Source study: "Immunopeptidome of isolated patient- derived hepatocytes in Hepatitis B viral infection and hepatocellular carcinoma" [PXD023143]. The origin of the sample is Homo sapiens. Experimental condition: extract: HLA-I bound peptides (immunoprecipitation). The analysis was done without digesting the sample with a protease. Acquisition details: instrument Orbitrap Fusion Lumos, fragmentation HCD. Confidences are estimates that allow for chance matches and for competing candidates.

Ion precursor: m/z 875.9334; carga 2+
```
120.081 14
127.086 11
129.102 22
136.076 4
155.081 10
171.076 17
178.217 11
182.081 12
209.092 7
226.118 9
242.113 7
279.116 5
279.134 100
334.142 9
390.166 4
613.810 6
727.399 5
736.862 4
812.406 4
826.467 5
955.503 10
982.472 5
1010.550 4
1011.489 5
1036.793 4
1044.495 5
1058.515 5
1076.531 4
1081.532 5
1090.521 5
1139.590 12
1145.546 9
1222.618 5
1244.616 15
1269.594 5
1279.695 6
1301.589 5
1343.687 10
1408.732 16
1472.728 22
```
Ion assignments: y1 +Y = 182.081, y2 +P = 279.134, b3 +SVM[Oxidation] = 334.142, b10 = 1044.495, b11 +T = 1145.546, b12 +V = 1244.616, b13 +V = 1343.687, b14 +E = 1472.728, b14²⁺ = 736.862, y3-H2O = 390.166, b12-H2O²⁺ = 613.810, b14-CH4SO = 1408.732, immonium Y = 136.076
Peptide call: SVM[Oxidation]PSPKVSDTVVEPY (90%)
Molecular formula: C77H123N17O27S | Monoisotopic mass: 1749.8495 Da | Mass error: +1.6 ppm | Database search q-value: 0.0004 | Order not shown by the fragments: S1-M3, P4-D10